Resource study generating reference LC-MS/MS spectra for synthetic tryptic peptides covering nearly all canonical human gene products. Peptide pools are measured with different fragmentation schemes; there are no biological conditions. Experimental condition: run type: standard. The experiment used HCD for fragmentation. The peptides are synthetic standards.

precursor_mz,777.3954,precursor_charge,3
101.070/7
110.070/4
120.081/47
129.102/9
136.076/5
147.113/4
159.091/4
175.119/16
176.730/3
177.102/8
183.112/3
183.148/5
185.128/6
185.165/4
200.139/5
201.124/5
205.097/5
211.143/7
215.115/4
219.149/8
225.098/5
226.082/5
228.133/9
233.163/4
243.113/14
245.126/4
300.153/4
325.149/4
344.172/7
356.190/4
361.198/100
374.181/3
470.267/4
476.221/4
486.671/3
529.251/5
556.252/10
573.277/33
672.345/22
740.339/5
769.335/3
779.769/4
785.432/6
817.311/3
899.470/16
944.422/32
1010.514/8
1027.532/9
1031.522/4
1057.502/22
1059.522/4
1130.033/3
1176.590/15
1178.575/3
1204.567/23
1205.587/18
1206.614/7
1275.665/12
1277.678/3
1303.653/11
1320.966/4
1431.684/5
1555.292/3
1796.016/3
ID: GFFSYRADIFVQNLVPDWR
Confidence in the match: secure
Other candidates: none found
Modified residues: none
Calculated monoisotopic mass: 2329.1644 Da
Mass error: -0.0 ppm
Explained intensity: 68%
Bonds covered: 12 of 18
Residues the ladder does not order: G1-F2, F3-D8
Marked peaks:
y2 361.198
Imm-F 120.081
y4 573.277
b8 944.422
b10 1204.567
b9 1057.502
y5 672.345
y1 175.119
y7 899.470
b11 1303.653
y4-NH3 556.252
y8 1027.532
int VQ 228.133
y8-NH3 1010.514
a2 177.102
Imm-Q 101.070
y2-NH3 344.172
y6 785.432
Imm-Y 136.076
int VQ-CO 200.139
b6-H2O 740.339
b9^2+ 529.251
b2 205.097
b12 1431.684
Imm-W 159.091
int ADI 300.153
y3 476.221
int QNL 356.190